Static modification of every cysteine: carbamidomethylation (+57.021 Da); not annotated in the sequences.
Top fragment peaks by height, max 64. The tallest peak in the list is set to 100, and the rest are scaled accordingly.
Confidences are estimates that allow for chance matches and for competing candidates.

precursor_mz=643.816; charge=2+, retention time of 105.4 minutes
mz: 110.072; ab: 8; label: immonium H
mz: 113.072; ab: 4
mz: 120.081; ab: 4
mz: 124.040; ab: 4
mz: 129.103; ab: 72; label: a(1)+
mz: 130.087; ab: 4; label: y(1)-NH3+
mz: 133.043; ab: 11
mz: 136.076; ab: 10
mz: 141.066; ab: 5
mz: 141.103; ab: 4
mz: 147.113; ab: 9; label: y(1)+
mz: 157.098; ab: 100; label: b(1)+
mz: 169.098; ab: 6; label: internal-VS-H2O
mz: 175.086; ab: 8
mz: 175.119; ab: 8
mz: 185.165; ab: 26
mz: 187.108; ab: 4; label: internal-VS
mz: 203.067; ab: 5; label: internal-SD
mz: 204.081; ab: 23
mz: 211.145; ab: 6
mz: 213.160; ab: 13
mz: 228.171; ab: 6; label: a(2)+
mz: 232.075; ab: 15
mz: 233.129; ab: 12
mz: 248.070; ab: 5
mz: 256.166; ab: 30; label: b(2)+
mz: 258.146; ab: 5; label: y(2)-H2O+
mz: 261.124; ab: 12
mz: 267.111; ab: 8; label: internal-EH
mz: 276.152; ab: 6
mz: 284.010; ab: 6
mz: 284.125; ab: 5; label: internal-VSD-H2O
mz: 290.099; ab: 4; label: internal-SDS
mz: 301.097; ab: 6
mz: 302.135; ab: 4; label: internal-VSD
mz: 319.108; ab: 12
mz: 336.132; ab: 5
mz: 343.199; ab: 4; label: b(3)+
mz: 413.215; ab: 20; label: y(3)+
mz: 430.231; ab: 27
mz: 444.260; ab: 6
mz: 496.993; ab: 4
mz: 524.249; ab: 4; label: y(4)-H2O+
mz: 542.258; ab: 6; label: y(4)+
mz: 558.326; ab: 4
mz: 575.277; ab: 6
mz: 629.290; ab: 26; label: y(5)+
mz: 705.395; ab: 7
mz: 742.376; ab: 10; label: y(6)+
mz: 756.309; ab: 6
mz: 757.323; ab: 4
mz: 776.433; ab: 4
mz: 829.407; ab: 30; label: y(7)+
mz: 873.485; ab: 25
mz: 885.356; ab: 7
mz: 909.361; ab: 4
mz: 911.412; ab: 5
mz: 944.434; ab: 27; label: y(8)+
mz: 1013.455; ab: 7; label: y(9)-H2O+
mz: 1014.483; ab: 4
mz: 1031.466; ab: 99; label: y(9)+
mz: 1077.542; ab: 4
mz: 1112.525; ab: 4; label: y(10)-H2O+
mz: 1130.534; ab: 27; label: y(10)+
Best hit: (+43.01)-LVSDSLSEHEK
ID confidence: confident
Other candidates: none found
PTMs: carbamylation on the N-terminus | Molecular formula: C53H87N15O22 | Calculated monoisotopic mass: 1285.6150 Da | Share of listed intensity explained: 63% | Bond coverage: 9 of 10 | Protein match: Zinc finger RNA-binding protein (ZFR, Q96KR1) | Protein's organism: Homo sapiens

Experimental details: The sample was sourced from Homo sapiens. The sample: strain: HEK293T; material: cells; method: Q Exactive, data-dependent MS/MS. Digestion was done with trypsin. Fragmentation was done with HCD.